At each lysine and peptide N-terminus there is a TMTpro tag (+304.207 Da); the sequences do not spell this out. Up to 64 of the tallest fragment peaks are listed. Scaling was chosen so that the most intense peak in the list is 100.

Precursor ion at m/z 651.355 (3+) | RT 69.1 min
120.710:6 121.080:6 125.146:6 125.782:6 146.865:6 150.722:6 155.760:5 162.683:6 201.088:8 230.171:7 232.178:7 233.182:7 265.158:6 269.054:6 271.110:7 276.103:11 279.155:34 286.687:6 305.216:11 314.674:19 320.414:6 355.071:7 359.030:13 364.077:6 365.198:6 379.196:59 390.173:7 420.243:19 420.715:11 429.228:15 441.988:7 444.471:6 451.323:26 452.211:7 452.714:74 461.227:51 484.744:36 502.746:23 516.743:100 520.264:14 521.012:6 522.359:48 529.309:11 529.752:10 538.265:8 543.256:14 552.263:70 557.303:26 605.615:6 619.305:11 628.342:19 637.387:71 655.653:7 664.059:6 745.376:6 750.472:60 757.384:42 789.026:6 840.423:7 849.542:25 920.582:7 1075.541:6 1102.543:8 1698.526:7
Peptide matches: {"DHAEM[Oxidation]QAVIDAK": "99%"}
Mods: oxidation on M5
Chemical formula: C71[13C]14H140N18[15N]4O27S
Calculated monoisotopic mass: 1951.0330 Da
Intensity explained: 66%
Bond coverage: 11 of 11
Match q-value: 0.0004
From protein: RAS protein activator like 2 (Rasal2, E9PW37)
Organism: Mus musculus
Order not fixed by the main ion series: none
What each peak is: 451.323 -> y1, 522.359 -> y2, 637.387 -> y3, 750.472 -> y4, 849.542 -> y5, 920.582 -> y6, 420.243 -> b1, 557.303 -> b2, 279.155 -> b2^2+, 628.342 -> b3, 314.674 -> b3^2+, 757.384 -> b4, 379.196 -> b4^2+, 452.714 -> b5^2+, 516.743 -> b6^2+, 552.263 -> b7^2+, 840.423 -> b5-64, 543.256 -> b7-18^2+, 529.309 -> a2, 201.088 -> int(AE), 276.103 -> int(M[Oxidation]Q), 305.216 -> whole tag

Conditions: Source organism: Mus musculus. Sample details: run type: fraction series; material: hippocampus; fraction: 34. Protease: trypsin. Run on Orbitrap Exploris 480, fragmented with HCD.